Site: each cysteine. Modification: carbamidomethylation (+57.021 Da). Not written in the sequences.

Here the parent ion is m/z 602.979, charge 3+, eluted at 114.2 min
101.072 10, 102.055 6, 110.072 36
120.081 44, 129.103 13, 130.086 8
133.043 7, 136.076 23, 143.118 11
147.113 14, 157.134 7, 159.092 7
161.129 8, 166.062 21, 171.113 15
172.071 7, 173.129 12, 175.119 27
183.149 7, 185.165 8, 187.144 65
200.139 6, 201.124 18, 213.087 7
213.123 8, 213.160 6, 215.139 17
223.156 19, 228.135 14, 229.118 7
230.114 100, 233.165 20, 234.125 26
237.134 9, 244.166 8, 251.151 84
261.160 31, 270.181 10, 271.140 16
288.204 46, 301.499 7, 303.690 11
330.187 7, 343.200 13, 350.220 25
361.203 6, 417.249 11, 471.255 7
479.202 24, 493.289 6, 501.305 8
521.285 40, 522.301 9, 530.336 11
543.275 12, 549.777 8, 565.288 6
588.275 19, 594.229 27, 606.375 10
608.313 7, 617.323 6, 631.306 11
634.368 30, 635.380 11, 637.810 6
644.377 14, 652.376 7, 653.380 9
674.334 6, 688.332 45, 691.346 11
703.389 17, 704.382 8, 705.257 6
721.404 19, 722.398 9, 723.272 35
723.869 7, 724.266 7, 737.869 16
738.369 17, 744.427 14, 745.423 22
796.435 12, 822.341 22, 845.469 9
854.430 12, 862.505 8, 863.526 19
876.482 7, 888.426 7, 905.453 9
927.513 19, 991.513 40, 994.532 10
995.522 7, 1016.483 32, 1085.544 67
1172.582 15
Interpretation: no reliable match
Precursor neutral mass: 1805.915 Da

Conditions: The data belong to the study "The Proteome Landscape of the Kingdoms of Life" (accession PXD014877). Protease: trypsin. These are HCD spectra acquired on Q Exactive.